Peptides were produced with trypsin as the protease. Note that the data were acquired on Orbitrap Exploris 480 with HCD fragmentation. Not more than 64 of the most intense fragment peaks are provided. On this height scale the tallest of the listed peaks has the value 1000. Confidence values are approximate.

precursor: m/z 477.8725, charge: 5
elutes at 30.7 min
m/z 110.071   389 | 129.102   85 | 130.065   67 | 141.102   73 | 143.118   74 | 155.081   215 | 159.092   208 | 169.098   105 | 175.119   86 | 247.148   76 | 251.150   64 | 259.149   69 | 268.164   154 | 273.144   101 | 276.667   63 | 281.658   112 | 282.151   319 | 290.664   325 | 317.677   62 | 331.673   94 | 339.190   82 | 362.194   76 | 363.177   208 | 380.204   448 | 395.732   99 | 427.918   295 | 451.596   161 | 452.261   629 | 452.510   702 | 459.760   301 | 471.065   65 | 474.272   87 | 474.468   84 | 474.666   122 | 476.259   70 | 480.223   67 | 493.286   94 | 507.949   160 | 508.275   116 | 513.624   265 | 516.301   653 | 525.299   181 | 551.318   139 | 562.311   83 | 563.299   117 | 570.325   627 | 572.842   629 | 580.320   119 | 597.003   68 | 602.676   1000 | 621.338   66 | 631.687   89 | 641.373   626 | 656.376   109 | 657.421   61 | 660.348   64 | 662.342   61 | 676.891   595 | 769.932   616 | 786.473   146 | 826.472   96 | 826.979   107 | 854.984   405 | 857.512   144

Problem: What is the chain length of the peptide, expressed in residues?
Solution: A total of 21 residues.

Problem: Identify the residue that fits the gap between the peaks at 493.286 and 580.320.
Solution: Gap 87.034: serine (S), residue mass 87.032.

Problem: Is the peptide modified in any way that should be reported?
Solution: Modifications to report: none.

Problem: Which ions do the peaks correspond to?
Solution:
175.119 y1
395.732 y7++
459.760 y8++
516.301 y9++
572.842 y10++
641.373 y11++
427.918 y11+++
676.891 y12++
451.596 y12+++
769.932 y13++
513.624 y13+++
826.472 y14++
551.318 y14+++
602.676 y16+++
631.687 y17+++
380.204 b3
493.286 b4
247.148 b4++
580.320 b5
290.664 b5++
339.190 b6++
854.984 b15++
570.325 b15+++
362.194 b3-H2O
363.177 b3-NH3
476.259 b4-NH3
562.311 b5-H2O
563.299 b5-NH3
281.658 b5-H2O++
282.151 b5-NH3++
660.348 b6-NH3
508.275 b9-H2O++
474.272 prec-H2O^5
474.468 prec-NH3^5
155.081 PG internal
251.150 HL internal
268.164 PGL internal
662.342 PGLWAH internal
110.071 immonium H
159.092 immonium W
474.666 prec-NH3^5 M+1
826.979 y14++ M+1

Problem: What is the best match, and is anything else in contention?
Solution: KNHLSPGLWAHLIQLSGTTRR
ID confidence: almost certain

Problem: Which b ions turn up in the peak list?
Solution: b3, b4, b5, b6 and b15.

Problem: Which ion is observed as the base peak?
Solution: Ion: y16+++. m/z: 602.676. Corresponds to the last 16 residues (PGLWAHLIQLSGTTRR), charge 3+.